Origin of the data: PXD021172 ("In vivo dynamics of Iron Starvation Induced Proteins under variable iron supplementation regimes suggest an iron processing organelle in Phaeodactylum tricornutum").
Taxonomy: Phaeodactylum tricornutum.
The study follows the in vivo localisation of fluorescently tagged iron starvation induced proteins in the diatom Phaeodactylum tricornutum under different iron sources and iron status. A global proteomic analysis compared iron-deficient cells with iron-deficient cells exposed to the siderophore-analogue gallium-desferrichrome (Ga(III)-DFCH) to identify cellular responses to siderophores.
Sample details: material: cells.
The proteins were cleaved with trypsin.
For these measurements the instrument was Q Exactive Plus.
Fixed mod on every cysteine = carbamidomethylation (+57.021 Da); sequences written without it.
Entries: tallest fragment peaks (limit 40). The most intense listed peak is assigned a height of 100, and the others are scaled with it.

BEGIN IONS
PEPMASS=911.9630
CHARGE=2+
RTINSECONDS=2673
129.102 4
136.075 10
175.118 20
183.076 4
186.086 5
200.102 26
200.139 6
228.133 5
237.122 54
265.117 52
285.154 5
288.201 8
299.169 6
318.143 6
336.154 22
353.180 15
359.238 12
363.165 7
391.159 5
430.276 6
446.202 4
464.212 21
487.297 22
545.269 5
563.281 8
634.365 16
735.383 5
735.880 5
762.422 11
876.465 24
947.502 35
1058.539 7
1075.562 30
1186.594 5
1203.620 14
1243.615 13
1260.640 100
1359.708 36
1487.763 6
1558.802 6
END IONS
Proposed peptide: TYAQVGQQANQFGAALR
Posterior probability: 99%
Modifications: none | Chemical formula: C79H123N25O25 | Bonds covered: 15 of 16 | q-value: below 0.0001 | Measured neutral mass: 1821.911 Da | Order not fixed by the main ion series: T1-Y2
Fragment matches:
ion	m/z
y1 +R	175.12
y2 +L	288.20
y3 +A	359.24
y4 +A	430.28
y5 +G	487.30
y6 +F	634.37
y7 +Q	762.42
y8 +N	876.47
y9 +A	947.50
y10 +Q	1075.56
y11 +Q	1203.62
y12 +G	1260.64
y13 +V	1359.71
y14 +Q	1487.76
y15 +A	1558.80
b2 +TY	265.12
b3 +A	336.15
b4 +Q	464.21
b5 +V	563.28
y10-NH3	1058.54
y11-NH3	1186.59
y12-NH3	1243.62
y14-NH3(2+)	735.88
b3-H2O	318.14
b4-H2O	446.20
b5-H2O	545.27
a2	237.12
internal GQ	186.09
internal AQ	200.10
internal QV-CO	200.14
internal QV	228.13
internal QVG	285.15
internal AQV	299.17
internal YAQ	363.17
imm Y	136.08